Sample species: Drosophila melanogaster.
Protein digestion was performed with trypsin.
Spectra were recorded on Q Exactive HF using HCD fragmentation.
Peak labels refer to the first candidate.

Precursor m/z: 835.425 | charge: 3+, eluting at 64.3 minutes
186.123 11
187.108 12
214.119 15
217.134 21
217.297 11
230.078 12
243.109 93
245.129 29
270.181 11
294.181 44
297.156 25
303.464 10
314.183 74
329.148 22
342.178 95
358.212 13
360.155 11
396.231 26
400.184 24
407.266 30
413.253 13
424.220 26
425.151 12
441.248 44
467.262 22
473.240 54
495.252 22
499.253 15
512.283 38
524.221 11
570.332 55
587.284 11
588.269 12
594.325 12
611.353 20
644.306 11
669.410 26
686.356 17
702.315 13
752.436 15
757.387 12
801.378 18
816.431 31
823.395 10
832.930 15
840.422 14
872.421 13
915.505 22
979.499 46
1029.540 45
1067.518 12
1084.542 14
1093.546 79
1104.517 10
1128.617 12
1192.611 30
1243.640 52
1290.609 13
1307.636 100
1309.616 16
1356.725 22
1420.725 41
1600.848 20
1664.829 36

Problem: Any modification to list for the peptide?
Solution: Yes, report oxidation on M17.

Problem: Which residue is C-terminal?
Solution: Lysine, symbol K.

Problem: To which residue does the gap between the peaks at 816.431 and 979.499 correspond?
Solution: The match is tyrosine (Y): gap 163.068, residue mass 163.063.

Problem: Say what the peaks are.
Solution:
186.123  NV-28 internal
214.119  NV internal
217.134  PF-28 internal
230.078  ND internal
243.109  b3
245.129  PF internal
270.181  VVA internal
294.181  y2
314.183  a4
329.148  VND internal
342.178  b4
358.212  PFI internal
360.155  DPF internal
400.184  AVND internal
407.266  y3
413.253  a5
424.220  b5-17
425.151  NYM(ox) internal
441.248  b5
473.240  DPFI internal
495.252  b6-17
512.283  b6
524.221  VNYM(ox) internal
570.332  y4
594.325  b7-17
611.353  b7
686.356  PFIDVN internal
752.436  y6-64
816.431  y6
823.395  b9-17
832.930  y13^2
840.422  b9
915.505  y7-64
979.499  y7
1029.540  y8-64
1067.518  b11-17
1084.542  b11
1093.546  y8
1128.617  y9-64
1192.611  y9
1243.640  y10-64
1290.609  y10-17
1307.636  y10
1356.725  y11-64
1420.725  y11
1600.848  y13-64
1664.829  y13

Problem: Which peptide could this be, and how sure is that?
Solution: GANVVAVNDPFIDVNYM(ox)VYLFK (0.99)

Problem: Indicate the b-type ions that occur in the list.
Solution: b3, b4, b5, b6, b7, b9 and b11.